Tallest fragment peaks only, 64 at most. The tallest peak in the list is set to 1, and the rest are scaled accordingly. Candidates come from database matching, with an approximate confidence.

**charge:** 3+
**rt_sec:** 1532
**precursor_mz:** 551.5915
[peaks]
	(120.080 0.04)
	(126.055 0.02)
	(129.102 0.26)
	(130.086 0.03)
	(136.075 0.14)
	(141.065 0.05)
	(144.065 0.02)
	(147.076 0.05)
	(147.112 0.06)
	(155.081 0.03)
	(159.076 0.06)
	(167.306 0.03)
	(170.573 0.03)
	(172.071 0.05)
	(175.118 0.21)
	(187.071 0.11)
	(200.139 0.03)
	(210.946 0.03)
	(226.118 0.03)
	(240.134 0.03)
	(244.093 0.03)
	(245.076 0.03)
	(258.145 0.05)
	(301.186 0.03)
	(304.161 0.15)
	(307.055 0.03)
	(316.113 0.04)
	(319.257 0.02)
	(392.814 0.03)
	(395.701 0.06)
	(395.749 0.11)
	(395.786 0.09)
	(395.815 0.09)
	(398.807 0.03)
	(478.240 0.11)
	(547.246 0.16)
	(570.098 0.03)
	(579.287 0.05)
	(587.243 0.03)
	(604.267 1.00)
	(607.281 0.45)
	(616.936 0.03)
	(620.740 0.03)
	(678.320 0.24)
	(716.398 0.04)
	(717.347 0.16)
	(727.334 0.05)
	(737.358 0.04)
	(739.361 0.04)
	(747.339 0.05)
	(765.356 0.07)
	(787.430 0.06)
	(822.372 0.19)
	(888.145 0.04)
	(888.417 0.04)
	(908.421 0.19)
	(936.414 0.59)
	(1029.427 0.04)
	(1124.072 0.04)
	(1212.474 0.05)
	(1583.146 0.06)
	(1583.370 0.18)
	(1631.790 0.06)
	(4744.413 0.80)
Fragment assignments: 175.118 y1, 304.161 y2, 547.246 y4, 604.267 y5, 717.347 y6, 888.417 y8, 478.240 b3, 607.281 b4, 678.320 b5, 765.356 b6, 822.372 b7, 936.414 b8, 587.243 y5-NH3, 747.339 b6-H2O, 579.287 a4, 737.358 a6, 908.421 a8, 141.065 int. AS-H2O, 159.076 int. AS, 172.071 int. GN, 244.093 int. NE, 136.075 imm. Y
Possible identities: {"[+57.0215]-RYTEASGNLGNEER": 0.70}
Observed mass: 1651.753 Da

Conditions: The biological material was derived from Schistosoma mansoni. The sample: material: esophageal fragment of adult worm; time: adult, 45 days after mouse infection. enzyme=trypsin. Acquisition instrument: Q Exactive HF.